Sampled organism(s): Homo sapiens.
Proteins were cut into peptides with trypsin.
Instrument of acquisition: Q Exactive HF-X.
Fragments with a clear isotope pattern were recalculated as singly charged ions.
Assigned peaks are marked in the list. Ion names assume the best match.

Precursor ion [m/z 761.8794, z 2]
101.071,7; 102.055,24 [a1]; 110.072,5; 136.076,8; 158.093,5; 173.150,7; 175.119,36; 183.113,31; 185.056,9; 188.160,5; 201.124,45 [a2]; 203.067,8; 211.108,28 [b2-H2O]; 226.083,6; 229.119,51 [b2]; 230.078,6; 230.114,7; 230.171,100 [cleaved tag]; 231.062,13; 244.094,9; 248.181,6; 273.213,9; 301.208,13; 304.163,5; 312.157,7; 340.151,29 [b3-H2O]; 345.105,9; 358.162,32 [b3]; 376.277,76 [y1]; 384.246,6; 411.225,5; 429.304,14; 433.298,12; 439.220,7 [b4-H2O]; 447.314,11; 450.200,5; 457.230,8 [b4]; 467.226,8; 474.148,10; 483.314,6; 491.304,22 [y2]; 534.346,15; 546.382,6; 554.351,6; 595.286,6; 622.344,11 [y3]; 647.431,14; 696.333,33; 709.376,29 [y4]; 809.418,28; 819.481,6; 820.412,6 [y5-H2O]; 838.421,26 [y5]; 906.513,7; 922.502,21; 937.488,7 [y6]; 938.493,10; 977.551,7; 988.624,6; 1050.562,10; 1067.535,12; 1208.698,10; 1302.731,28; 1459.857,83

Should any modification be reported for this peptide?
Yes, list a TMT 6/10/11-plex tag on K11.

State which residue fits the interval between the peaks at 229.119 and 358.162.
The match is glutamate (E): gap 129.043, residue mass 129.043.

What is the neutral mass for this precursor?
1521.744 Da, calculated as (m/z − 1.00728) × 2.

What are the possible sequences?
  EVEVEVESMDK(tmt): 0.99

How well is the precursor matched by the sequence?
The error is +0.5 ppm relative to the theoretical m/z of 761.8790.

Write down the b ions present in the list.
b2, b3 and b4.